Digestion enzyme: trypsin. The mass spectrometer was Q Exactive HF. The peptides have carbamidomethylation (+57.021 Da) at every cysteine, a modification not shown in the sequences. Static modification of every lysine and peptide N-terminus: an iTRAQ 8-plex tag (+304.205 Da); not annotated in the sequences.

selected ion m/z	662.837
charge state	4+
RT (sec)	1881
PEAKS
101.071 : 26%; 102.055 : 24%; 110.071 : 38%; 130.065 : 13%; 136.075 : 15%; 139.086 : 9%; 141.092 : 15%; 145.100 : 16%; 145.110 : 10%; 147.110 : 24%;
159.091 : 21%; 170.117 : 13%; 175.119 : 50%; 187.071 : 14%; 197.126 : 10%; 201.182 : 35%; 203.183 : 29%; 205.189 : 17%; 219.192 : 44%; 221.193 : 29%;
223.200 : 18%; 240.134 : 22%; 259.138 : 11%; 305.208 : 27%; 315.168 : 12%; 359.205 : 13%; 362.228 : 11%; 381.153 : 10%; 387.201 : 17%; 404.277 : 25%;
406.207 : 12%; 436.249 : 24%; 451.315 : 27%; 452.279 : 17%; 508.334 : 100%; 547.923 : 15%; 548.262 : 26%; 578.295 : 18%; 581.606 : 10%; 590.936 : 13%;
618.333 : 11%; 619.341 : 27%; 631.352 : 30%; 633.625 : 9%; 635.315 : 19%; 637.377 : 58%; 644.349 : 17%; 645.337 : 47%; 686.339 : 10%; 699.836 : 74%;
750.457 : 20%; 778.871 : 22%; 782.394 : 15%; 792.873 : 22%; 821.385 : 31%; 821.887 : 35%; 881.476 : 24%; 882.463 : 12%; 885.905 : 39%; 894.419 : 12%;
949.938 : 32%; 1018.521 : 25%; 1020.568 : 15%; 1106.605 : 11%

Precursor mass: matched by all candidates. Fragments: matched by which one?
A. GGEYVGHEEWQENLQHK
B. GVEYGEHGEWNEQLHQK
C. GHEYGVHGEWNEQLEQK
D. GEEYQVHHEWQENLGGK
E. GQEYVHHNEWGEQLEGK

Candidate E.

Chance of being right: 99%
Labelled peaks: 101.071 immonium Q, 102.055 immonium E, 110.071 immonium H, 136.075 immonium Y, 159.091 immonium W, 187.071 internal-GE, 305.208 tag ion, 362.228 b_1, 451.315 y_1, 508.334 y_2, 547.923 b_11+++, 548.262 b_11+++ M+1, 578.295 b_7++, 590.936 b_12+++, 619.341 b_3, 633.625 b_13+++, 635.315 b_8++, 637.377 y_3, 699.836 b_9++, 750.457 y_4, 782.394 b_4, 792.873 b_10++, 821.385 b_11++, 821.887 b_11++ M+1, 881.476 b_5, 885.905 b_12++, 949.938 b_13++, 1018.521 b_6